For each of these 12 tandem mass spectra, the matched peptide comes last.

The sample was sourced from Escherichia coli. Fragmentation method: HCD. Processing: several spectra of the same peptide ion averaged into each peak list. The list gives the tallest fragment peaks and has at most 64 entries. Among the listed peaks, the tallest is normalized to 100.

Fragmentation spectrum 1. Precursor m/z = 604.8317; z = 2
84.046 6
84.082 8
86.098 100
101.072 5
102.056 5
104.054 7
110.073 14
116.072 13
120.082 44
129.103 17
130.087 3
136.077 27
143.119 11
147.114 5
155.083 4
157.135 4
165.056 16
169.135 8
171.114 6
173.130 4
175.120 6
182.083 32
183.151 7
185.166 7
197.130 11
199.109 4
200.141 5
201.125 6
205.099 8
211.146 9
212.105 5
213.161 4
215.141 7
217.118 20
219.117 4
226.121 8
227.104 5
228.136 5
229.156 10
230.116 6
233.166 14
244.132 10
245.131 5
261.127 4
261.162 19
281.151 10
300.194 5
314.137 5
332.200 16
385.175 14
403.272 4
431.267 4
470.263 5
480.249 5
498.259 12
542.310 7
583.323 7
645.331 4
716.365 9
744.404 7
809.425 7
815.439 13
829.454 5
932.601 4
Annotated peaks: 182.08 [y(1) +Y]; 281.15 [y(2) +V]; 261.16 [b(2) +FL]; 332.20 [b(3) +A]; 431.27 [b(4) +V]; 744.40 [b(7) +PSE]; 815.44 [b(8) +A]; 233.17 [a(2)]; 403.27 [a(4)]; 143.12 [AV-CO internal]; 169.14 [VP-CO internal]; 171.11 [AV internal]; 185.17 [LV-CO internal]; 197.13 [VP internal]; 213.16 [LV internal]; 314.14 [PSE internal]; 385.18 [PSEA internal]; 498.26 [PSEAL internal]; 84.05 [imm(E-H2O)]; 86.10 [imm(L/I)]; 102.06 [imm(E)]; 120.08 [imm(F)]; 136.08 [imm(Y)]
Best hit: FLAVPSEALVY
Confidence in the match: confident
Monoisotopic mass: 1207.6489 Da | Intensity explained: 57%

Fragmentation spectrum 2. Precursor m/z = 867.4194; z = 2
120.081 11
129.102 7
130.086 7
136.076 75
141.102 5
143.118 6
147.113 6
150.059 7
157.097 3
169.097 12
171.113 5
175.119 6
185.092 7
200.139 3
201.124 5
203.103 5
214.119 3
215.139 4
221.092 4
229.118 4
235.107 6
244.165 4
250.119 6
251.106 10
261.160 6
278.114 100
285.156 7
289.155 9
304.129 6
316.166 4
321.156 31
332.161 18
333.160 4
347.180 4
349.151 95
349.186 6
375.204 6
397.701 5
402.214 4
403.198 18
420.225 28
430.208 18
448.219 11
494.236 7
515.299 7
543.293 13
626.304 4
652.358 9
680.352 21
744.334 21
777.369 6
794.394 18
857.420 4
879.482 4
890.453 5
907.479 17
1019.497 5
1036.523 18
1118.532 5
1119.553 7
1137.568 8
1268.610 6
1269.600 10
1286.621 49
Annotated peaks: 150.06 [y(1) +M]; 251.11 [y(2) +T]; 744.33 [y(6)]; 857.42 [y(7) +I]; 1118.53 [y(9) +FN]; 1286.62 [y(11) +PA]; 278.11 [b(3) +GGY]; 349.15 [b(4) +A]; 448.22 [b(5) +V]; 1268.61 [y(11)-H2O]; 1269.60 [y(11)-NH3]; 430.21 [b(5)-H2O]; 250.12 [a(3)]; 321.16 [a(4)]; 420.23 [a(5)]; 141.10 [PA-CO internal]; 143.12 [AV-CO internal]; 169.10 [PA internal]; 171.11 [AV internal]; 221.09 [GY internal]; 235.11 [YA internal]; 316.17 [PAF internal]; 333.16 [AFN internal]; 375.20 [FNI internal]; 494.24 [HNLE internal]; 543.29 [PAFNI internal]; 680.35 [PAFNIH internal]; 120.08 [imm(F)]; 136.08 [imm(Y)]
Best hit: GGYAVPAFNIHNLETM
Confidence in the match: confident
Monoisotopic mass: 1732.8243 Da | Intensity explained: 69%

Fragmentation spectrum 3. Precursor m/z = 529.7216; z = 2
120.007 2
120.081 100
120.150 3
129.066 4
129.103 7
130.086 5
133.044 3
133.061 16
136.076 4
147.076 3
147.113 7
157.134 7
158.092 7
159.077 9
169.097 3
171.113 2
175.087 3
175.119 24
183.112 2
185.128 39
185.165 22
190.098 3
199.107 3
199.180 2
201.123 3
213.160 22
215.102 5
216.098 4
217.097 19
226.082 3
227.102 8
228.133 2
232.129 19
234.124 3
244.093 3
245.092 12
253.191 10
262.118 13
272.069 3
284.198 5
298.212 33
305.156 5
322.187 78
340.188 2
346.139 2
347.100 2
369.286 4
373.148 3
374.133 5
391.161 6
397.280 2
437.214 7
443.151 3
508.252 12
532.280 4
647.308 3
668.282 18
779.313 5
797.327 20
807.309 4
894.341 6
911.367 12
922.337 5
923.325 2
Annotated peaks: 175.12 [y(1) +R]; 322.19 [y(2) +F]; 437.21 [y(3) +D]; 508.25 [y(4) +A]; 668.28 [y(5) +C[Carbamidomethyl]]; 797.33 [y(6) +E]; 911.37 [y(7) +N]; 262.12 [b(2) +FN]; 391.16 [b(3) +E]; 158.09 [y(1)-NH3]; 779.31 [y(6)-H2O]; 894.34 [y(7)-NH3]; 245.09 [b(2)-NH3]; 373.15 [b(3)-H2O]; 374.13 [b(3)-NH3]; 234.12 [a(2)]; 216.10 [NE-CO internal]; 226.08 [NE-H2O internal]; 244.09 [NE internal]; 347.10 [C[Carbamidomethyl]AD internal]; 120.08 [imm(F)]; 133.04 [imm(C(cam))]
Best hit: FNEC[Carbamidomethyl]ADFR
Confidence in the match: confident
Monoisotopic mass: 1057.4287 Da | Intensity explained: 53%

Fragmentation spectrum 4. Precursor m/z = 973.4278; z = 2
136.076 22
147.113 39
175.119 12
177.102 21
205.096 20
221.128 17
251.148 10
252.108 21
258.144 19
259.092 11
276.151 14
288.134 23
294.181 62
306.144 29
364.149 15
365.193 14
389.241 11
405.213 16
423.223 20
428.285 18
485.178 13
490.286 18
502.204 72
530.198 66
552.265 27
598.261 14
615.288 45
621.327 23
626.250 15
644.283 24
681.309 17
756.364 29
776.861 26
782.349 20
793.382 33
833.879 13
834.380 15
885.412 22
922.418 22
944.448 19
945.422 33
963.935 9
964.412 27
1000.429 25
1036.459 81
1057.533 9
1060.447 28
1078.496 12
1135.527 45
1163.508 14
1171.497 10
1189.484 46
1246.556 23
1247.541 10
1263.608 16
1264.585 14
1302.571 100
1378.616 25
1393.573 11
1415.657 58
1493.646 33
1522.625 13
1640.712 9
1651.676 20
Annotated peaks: 147.11 [y(1) +K]; 276.15 [y(2) +E]; 389.24 [y(3) +I]; 490.29 [y(4) +T]; 621.33 [y(5) +M]; 793.38 [y(7) +GD]; 922.42 [y(8) +E]; 1036.46 [y(9) +N]; 1135.53 [y(10) +V]; 1378.62 [y(12) +DQ]; 1493.65 [y(13) +D]; 1640.71 [y(14) +F]; 205.10 [b(2) +GF]; 306.14 [b(3) +T]; 258.14 [y(2)-H2O]; 1246.56 [y(11)-NH3]; 288.13 [b(3)-H2O]; 177.10 [a(2)]; 964.41 [precursor-H2O++]; 364.15 [TFD internal]; 1247.54 [y(11)-NH3 isotope]
Best hit: GFTFDDQVNEGDMTIEK
Confidence in the match: confident
Monoisotopic mass: 1944.8411 Da | Intensity explained: 34%

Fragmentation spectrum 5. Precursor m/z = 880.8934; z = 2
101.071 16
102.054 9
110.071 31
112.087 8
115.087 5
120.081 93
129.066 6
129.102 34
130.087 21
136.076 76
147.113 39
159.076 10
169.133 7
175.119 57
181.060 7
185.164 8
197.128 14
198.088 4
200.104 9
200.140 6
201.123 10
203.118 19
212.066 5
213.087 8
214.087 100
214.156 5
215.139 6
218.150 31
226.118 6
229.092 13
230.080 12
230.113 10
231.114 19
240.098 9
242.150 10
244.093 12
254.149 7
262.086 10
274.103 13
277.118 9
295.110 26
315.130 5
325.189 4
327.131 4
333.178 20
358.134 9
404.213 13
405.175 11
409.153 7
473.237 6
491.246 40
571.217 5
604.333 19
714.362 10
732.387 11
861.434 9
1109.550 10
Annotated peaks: 147.11 [y(1) +K]; 218.15 [y(2) +A]; 333.18 [y(3) +D]; 404.21 [y(4) +A]; 491.25 [y(5) +S]; 604.33 [y(6) +L]; 732.39 [y(7) +Q]; 861.43 [y(8) +E]; 1109.55 [y(10) +TF]; 295.11 [b(2) +FM[Oxidation]]; 409.15 [b(3) +N]; 129.10 [y(1)-H2O]; 130.09 [y(1)-NH3]; 200.14 [y(2)-H2O]; 201.12 [y(2)-NH3]; 473.24 [y(5)-H2O]; 231.11 [b(2)-CH4SO]; 274.10 [SAD internal]; 358.13 [NNE internal]; 405.18 [FEQ internal]; 101.07 [imm(Q)]; 102.05 [imm(E)]; 120.08 [imm(F)]
Best hit: FM[Oxidation]NNETFEQLSADAK
Confidence in the match: confident
Monoisotopic mass: 1759.7723 Da | Intensity explained: 48%

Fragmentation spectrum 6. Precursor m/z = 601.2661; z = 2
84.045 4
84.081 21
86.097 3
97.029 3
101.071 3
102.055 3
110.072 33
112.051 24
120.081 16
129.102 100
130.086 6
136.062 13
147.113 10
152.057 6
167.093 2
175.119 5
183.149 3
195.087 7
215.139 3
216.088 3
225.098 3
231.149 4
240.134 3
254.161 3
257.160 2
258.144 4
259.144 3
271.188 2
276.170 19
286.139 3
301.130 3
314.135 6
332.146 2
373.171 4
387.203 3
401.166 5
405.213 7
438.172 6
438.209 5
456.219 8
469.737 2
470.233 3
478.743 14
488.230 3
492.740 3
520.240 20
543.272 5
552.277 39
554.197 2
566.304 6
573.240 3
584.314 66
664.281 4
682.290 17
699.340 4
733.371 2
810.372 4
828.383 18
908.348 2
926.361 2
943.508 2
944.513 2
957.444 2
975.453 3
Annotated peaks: 147.11 [y(1) +K]; 682.29 [y(5)]; 926.36 [y(7) +ED]; 276.17 [b(2) +FK]; 405.21 [b(3) +E]; 520.24 [b(4) +D]; 387.20 [b(6)++ +PR]; 129.10 [y(1)-H2O]; 130.09 [y(1)-NH3]; 584.31 [y(5)-H3PO4]; 664.28 [y(5)-H2O]; 699.34 [y(6)-H3PO4]; 828.38 [y(7)-H3PO4]; 908.35 [y(7)-H2O]; 478.74 [y(8)-H3PO4++]; 259.14 [b(2)-NH3]; 957.44 [b(8)-H3PO4]; 552.28 [precursor-H3PO4++]; 240.13 [KE-H2O internal]; 254.16 [PR internal]; 258.14 [KE internal]; 373.17 [KED internal]; 84.05 [imm(E-H2O)]; 84.08 [imm(K-NH3)]; 102.06 [imm(E)]; 120.08 [imm(F)]
Best hit: FKEDPRS[Phospho]DK
Confidence in the match: confident
Monoisotopic mass: 1200.5176 Da | Intensity explained: 67%

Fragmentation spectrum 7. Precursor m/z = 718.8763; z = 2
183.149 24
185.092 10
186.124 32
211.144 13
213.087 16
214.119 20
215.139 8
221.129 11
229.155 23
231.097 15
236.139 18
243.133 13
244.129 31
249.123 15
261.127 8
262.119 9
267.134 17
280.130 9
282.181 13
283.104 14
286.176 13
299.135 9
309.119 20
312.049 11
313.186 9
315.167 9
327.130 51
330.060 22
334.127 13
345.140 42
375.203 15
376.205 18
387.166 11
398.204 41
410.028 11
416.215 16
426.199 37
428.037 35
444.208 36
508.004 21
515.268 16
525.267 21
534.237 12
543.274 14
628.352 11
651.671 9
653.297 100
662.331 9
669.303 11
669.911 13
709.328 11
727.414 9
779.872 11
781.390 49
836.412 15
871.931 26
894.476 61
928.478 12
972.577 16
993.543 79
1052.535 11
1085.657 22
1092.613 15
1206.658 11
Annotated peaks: 267.13 [y(2) +FT]; 653.30 [y(6)]; 781.39 [y(7) +K]; 894.48 [y(8) +L]; 993.54 [y(9) +V]; 1092.61 [y(10) +V]; 1206.66 [y(11) +N]; 231.10 [b(2) +ET]; 345.14 [b(3) +N]; 444.21 [b(4) +V]; 543.27 [b(5) +V]; 249.12 [y(2)-H2O]; 213.09 [b(2)-H2O]; 327.13 [b(3)-H2O]; 426.20 [b(4)-H2O]; 525.27 [b(5)-H2O]; 1052.54 [b(10)-NH3]; 416.22 [a(4)]; 186.12 [NV-CO internal]; 214.12 [NV internal]; 313.19 [NVV internal]; 315.17 [TNV internal]; 387.17 [PGMT internal]; 534.24 [PGMTF internal]
Best hit: ETNVVLKPGMTFT
Confidence in the match: confident
Monoisotopic mass: 1435.7381 Da | Intensity explained: 53%

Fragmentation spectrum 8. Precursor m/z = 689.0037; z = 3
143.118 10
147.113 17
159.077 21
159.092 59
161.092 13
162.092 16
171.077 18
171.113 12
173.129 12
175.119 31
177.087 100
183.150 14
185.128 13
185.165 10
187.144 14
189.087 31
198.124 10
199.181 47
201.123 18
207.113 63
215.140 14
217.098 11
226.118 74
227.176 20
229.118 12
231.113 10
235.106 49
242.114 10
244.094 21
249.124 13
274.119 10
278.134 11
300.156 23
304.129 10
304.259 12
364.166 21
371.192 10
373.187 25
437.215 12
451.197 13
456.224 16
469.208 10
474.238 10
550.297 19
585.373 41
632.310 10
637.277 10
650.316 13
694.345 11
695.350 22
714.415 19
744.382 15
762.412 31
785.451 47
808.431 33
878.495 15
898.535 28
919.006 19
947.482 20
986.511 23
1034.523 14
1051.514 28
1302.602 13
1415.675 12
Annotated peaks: 177.09 [y(2) +SA]; 278.13 [y(3) +T]; 650.32 [y(6) +PQF]; 235.11 [b(2) +FS]; 469.21 [b(4) +FS]; 1051.51 [b(8)]; 1302.60 [b(10) +HN]; 1415.68 [b(11) +I]; 159.08 [y(2)-H2O]; 632.31 [y(6)-H2O]; 217.10 [b(2)-H2O]; 364.17 [b(3)-H2O]; 451.20 [b(4)-H2O]; 637.28 [b(5)-H2O]; 207.11 [a(2)]; 373.19 [PQF internal]; 474.24 [PQFT internal]; 159.09 [imm(W)]
Best hit: FSFSWPLWHNIPQFTSA
Confidence in the match: fairly confident
Monoisotopic mass: 2063.9894 Da | Intensity explained: 34%

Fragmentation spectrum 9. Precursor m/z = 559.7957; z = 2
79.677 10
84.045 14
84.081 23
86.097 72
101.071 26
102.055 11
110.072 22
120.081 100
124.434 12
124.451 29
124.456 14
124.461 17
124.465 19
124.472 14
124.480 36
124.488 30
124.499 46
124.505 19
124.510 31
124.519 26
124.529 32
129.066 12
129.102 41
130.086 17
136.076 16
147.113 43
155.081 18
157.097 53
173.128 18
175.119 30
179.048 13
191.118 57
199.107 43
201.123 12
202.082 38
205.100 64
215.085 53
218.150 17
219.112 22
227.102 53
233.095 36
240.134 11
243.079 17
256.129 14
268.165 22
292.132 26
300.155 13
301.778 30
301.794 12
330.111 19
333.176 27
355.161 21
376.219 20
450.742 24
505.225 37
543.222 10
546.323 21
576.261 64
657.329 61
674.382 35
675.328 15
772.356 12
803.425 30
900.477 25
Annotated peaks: 147.11 [y(1) +K]; 218.15 [y(2) +A]; 376.22 [y(4) +SA]; 546.32 [y(6) +AV]; 674.38 [y(7) +Q]; 803.43 [y(8) +E]; 900.48 [y(9) +P]; 450.74 [y(9)++]; 219.11 [b(2) +FA]; 129.10 [y(1)-H2O]; 130.09 [y(1)-NH3]; 201.12 [y(2)-NH3]; 191.12 [a(2)]; 355.16 [PEQ internal]; 84.05 [imm(E-H2O)]; 84.08 [imm(K-NH3)]; 101.07 [imm(Q)]; 102.06 [imm(E)]; 120.08 [imm(F)]
Best hit: FAPEQAVSAAK
Confidence in the match: confident
Monoisotopic mass: 1117.5768 Da | Intensity explained: 31%

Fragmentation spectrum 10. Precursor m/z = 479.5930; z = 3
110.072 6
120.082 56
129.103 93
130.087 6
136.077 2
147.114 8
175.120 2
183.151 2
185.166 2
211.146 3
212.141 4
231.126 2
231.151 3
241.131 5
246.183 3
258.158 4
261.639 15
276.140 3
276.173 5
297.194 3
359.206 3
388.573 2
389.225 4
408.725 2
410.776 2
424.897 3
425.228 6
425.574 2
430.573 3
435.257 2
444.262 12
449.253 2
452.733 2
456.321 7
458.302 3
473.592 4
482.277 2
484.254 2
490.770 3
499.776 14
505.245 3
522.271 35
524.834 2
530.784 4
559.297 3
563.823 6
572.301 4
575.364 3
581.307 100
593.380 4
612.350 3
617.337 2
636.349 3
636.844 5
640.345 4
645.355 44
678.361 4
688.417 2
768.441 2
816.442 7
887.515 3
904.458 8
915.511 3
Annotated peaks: 522.27 [y(4)]; 261.64 [y(4)++]; 678.36 [y(6) +GV]; 904.46 [y(8) +PE]; 452.73 [y(8)++]; 530.78 [y(9)++ +R]; 581.31 [y(10)++ +T]; 645.36 [y(11)++ +K]; 430.57 [y(11)+++]; 276.17 [b(2) +FK]; 816.44 [b(7)]; 408.73 [b(7)++]; 915.51 [b(8) +V]; 505.25 [y(4)-NH3]; 572.30 [y(10)-H2O++]; 636.35 [y(11)-H2O++]; 636.84 [y(11)-NH3++]; 359.21 [b(3)-H2O]; 449.25 [b(8)-H2O++]; 887.52 [a(8)]; 473.59 [precursor-H2O+++]; 258.16 [TR internal]; 484.25 [TRPE internal]; 120.08 [imm(F)]; 136.08 [imm(Y)]
Best hit: FKTRPEGVPSRY
Confidence in the match: confident
Monoisotopic mass: 1435.7572 Da | Intensity explained: 57%

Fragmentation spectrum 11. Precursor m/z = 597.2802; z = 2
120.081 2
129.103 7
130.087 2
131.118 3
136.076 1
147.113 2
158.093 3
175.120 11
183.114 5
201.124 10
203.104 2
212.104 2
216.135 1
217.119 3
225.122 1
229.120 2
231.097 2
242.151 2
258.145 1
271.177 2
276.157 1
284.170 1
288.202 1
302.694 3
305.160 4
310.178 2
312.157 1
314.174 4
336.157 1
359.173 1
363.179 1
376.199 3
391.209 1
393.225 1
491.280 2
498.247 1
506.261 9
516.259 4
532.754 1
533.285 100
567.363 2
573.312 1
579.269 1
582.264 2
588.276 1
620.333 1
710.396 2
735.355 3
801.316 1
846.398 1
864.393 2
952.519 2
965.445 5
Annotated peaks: 147.11 [y(1) +K]; 276.16 [y(2) +E]; 491.28 [y(4) +SK]; 620.33 [y(5) +E]; 735.36 [y(6) +D]; 864.39 [y(7) +E]; 965.45 [y(8) +T]; 532.75 [y(9)++ +V]; 229.12 [b(2) +EV]; 129.10 [y(1)-H2O]; 130.09 [y(1)-NH3]; 258.15 [y(2)-H2O]; 359.17 [y(6)-H2O++]; 846.40 [y(7)-H2O]; 312.16 [b(3)-H2O]; 201.12 [a(2)]; 588.28 [precursor-H2O++]
Best hit: EVTEDESKEK
Confidence in the match: confident
Monoisotopic mass: 1192.5459 Da | Intensity explained: 20%

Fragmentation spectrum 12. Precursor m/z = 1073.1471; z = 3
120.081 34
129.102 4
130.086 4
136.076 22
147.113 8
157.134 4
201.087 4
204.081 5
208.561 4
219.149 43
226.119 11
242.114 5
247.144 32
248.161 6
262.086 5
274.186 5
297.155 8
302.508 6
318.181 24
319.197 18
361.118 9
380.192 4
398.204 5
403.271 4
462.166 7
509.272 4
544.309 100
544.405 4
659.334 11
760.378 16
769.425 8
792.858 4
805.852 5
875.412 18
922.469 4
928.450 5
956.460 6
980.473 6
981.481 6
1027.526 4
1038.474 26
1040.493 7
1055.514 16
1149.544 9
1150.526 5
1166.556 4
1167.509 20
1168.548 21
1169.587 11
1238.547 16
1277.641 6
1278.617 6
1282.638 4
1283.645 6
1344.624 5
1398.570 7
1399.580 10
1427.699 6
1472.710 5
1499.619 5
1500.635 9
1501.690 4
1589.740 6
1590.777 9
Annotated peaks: 147.11 [y(1) +K]; 248.16 [y(2) +T]; 319.20 [y(3) +A]; 544.31 [y(5) +PQ]; 659.33 [y(6) +D]; 760.38 [y(7) +T]; 875.41 [y(8) +D]; 1038.47 [y(9) +Y]; 1167.51 [y(10) +E]; 1238.55 [y(11) +A]; 1398.57 [y(12) +C[Carbamidomethyl]]; 1499.62 [y(13) +T]; 247.14 [b(2) +FV]; 318.18 [b(3) +A]; 956.46 [b(9)]; 1055.51 [b(10) +V]; 1283.65 [b(12) +IN[Deamidated]]; 1427.70 [b(14) +SG]; 129.10 [y(1)-H2O]; 130.09 [y(1)-NH3]; 219.15 [a(2)]; 928.45 [a(9)]; 1027.53 [a(10)]; 201.09 [AE internal]; 226.12 [PQ internal]; 262.09 [TC[Carbamidomethyl] internal]; 297.16 [PQA internal]; 361.12 [C[Carbamidomethyl]AE internal]; 398.20 [PQAT internal]; 462.17 [TC[Carbamidomethyl]AE internal]; 120.08 [imm(F)]; 136.08 [imm(Y)]; 1399.58 [y(12) isotope]; 1500.64 [y(13) isotope]
Best hit: FVALDDTGHVIN[Deamidated]SGYQTC[Carbamidomethyl]AEYDTDPQATK
Confidence in the match: confident
Monoisotopic mass: 3216.4194 Da | Intensity explained: 74%